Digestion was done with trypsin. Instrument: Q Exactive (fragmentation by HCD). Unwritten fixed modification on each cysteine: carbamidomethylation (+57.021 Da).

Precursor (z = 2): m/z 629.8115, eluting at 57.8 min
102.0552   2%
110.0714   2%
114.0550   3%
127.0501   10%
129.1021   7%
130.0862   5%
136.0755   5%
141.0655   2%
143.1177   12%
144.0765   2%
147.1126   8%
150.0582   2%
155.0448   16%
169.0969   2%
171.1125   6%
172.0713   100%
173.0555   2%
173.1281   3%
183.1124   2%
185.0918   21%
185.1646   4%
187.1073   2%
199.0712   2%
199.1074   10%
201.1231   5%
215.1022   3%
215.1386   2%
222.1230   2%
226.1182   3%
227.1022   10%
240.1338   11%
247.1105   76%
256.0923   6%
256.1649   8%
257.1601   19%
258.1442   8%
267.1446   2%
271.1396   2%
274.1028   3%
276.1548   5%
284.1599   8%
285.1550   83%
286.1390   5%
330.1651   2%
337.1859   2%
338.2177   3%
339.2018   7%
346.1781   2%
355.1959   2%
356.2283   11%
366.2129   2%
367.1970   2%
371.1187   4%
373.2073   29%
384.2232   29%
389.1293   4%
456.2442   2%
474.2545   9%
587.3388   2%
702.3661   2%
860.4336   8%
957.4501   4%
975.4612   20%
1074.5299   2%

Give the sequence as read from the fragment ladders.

A precursor at m/z 629.8115 with charge 2+ means a neutral mass of 1257.608 Da.

y ladder from the C-terminus, baseline water + proton = 19.018:
y1 147.1126: +128.0948 = K
y2 276.1548: +129.0422 = E
y3 373.2073: +97.0525 = P
y4 474.2545: +101.0472 = T
y5 587.3388: +113.0843 = L/I
y6 702.3661: +115.0273 = D
y8 860.4336: +158.0675 = a gap that may be A + S, or G + T (this step gives no order)
y9 975.4612: +115.0276 = D
y10 1074.5299: +99.0687 = V
MH+ - last y ion: 184.09 = a gap that may be P + S (this step gives no order)

Reading from the N-terminal end, the b series starts at a proton (1.007):
b1 114.0550: +113.0477 = A with the terminal +42.01
b2 185.0918: +71.0368 = A
b3 284.1599: +99.0681 = V

What the steps support is [Acetyl]-AAVD[158.0675]DLTPEK; they leave the rest open. Mass does not tell L from I, so L stands for either.

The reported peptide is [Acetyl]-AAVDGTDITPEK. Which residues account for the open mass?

158.0675 Da is GT, whose residues add up to 158.069.
The whole peptide comes to 1257.609 Da, against 1257.608 measured.

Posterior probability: 0.99
Explained peaks: [(102.0552, "imm. E"), (114.0550, "b1"), (129.1021, "y1-H2O"), (130.0862, "y1-NH3"), (147.1126, "y1"), (185.0918, "b2"), (256.0923, "internal DGT-H2O"), (256.1649, "a3"), (258.1442, "y2-H2O"), (274.1028, "internal DGT"), (276.1548, "y2"), (284.1599, "b3"), (286.1390, "internal AVD"), (330.1651, "internal TDI"), (355.1959, "y3-H2O"), (373.2073, "y3"), (389.1293, "internal DGTD"), (456.2442, "y4-H2O"), (474.2545, "y4"), (587.3388, "y5"), (702.3661, "y6"), (860.4336, "y8"), (957.4501, "y9-H2O"), (975.4612, "y9"), (1074.5299, "y10")]